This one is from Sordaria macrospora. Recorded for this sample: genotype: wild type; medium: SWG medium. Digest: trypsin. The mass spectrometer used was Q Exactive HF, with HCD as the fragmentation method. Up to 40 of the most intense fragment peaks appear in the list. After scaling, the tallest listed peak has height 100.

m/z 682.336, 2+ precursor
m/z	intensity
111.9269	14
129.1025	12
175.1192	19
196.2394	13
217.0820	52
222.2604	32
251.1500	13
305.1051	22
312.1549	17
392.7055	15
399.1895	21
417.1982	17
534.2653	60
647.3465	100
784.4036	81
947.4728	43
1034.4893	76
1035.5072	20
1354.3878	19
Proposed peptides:
1. DTISYHLNSASR - 0.99
PTMs: none
Calculated mass: 1362.6528 Da
Cleavages seen: 7 of 11
Residues whose order the peaks leave open: D1-T2, N8-S11
Peak identities: y1 175.12, b2 217.08, internal-HL 251.15, b3-H2O 312.15, y7++ 392.71, b4-H2O 399.19, b4 417.20, y5 534.27, y6 647.35, y7 784.40, y8 947.47, y9 1034.49